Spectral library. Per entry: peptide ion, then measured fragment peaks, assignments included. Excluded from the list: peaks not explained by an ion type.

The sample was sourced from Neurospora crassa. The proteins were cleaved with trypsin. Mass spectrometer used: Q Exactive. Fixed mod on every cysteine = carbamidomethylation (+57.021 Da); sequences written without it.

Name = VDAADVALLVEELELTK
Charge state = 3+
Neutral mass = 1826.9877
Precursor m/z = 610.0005
mass | I(rel) | label
----- | ----- | -----
102.055 | 368 | Imm-E
129.103 | 608 | y1-H2O
130.087 | 293 | y1-NH3
147.113 | 561 | y1
187.072 | 289 | internal DA
187.108 | 456 | a2
199.181 | 902 | internal LL-CO
201.124 | 320 | internal VE-CO
215.103 | 655 | b2
215.139 | 455 | internal LT
227.176 | 639 | internal LL
229.119 | 403 | internal VE
243.134 | 773 | internal EL
248.161 | 764 | y2
258.108 | 549 | internal DAA
259.092 | 331 | internal EE
284.197 | 723 | internal VAL
286.140 | 708 | b3
354.166 | 412 | internal EEL-H2O
357.179 | 446 | b4
358.160 | 278 | internal VEE
361.245 | 713 | y3
372.176 | 395 | internal EEL
373.136 | 505 | internal DAAD
472.204 | 610 | b5
490.288 | 527 | y4
571.273 | 321 | b6
603.373 | 544 | y5
642.310 | 589 | b7
732.415 | 487 | y6
861.457 | 1000 | y7
960.525 | 670 | y8
Confidence: secure, 99%

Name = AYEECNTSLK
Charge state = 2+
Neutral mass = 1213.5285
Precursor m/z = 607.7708
mass | I(rel) | label
----- | ----- | -----
102.056 | 39 | Imm-E
129.103 | 129 | y1-H2O
130.086 | 73 | y1-NH3
133.043 | 51 | Imm-C(cam)
136.076 | 1000 | Imm-Y
147.113 | 121 | y1
207.113 | 785 | a2
216.099 | 33 | internal NT
235.108 | 179 | b2
241.083 | 35 | internal EE-H2O
259.093 | 35 | internal EE
260.198 | 49 | y2
265.119 | 82 | internal YE-CO
275.081 | 46 | internal CN
293.114 | 46 | internal YE
347.230 | 78 | y3
376.130 | 33 | internal CNT
448.278 | 69 | y4
545.289 | 27 | y5-NH3
562.322 | 78 | y5
722.351 | 122 | y6
833.377 | 48 | y7-H2O
851.396 | 139 | y7
962.432 | 56 | y8-H2O
963.419 | 30 | y8-NH3
980.437 | 148 | y8
Confidence: secure, 99%

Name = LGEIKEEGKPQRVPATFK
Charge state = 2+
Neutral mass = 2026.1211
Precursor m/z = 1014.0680
mass | I(rel) | label
----- | ----- | -----
102.055 | 59 | Imm-E
129.103 | 626 | y1-H2O
130.087 | 89 | y1-NH3
147.113 | 130 | y1
171.113 | 321 | b2
187.072 | 55 | internal GE
242.186 | 142 | internal IK
270.146 | 59 | internal PAT
272.161 | 51 | a3
294.182 | 126 | y2
300.156 | 1000 | b3
385.244 | 254 | a4
395.229 | 126 | y3
413.238 | 175 | b4
545.307 | 99 | y5-H2O
563.320 | 460 | y5
652.368 | 192 | b6-H2O
670.375 | 246 | b6
799.422 | 191 | b7
807.949 | 102 | y14++
984.527 | 129 | b9
1005.059 | 58 | p-H2O++
1005.551 | 156 | p-NH3++
1026.565 | 121 | y9-NH3
1043.602 | 845 | y9
1171.687 | 56 | y10
1228.712 | 388 | y11
1357.752 | 176 | y12
1358.749 | 191 | y12 isotope
1464.801 | 51 | b13
1486.806 | 326 | y13
Confidence: secure, 99%